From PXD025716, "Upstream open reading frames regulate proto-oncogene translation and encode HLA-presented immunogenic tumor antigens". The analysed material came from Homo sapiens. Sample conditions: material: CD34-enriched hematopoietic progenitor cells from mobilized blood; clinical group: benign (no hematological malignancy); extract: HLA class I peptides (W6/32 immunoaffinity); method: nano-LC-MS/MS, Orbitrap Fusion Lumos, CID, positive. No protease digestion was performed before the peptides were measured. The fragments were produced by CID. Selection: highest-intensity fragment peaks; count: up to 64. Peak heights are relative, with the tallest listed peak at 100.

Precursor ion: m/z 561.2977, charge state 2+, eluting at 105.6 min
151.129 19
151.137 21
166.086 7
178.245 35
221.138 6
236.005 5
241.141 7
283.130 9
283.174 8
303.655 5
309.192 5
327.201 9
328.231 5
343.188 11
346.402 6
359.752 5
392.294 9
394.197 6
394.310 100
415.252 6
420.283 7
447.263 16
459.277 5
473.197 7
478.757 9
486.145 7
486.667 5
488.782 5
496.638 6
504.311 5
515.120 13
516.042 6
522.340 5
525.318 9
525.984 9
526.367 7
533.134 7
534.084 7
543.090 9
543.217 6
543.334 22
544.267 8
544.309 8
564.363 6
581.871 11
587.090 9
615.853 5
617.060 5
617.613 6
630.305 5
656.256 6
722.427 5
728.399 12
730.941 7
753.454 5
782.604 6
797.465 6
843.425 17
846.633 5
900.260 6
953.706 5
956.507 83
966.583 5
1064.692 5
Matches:
1) IPFADALDLF - 90%
Modifications: none
Intensity explained: 18%
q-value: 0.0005
Protein: DNA primase large subunit (PRIM2, P49643)
Location: 186-195
Protein's organism: Homo sapiens
Observed mass: 1120.581 Da
Order not fixed by the main ion series: I1-L7
Marked peaks: 166.086: y1 | 394.197: y3 | 728.399: b7 | 843.425: b8 | 956.507: b9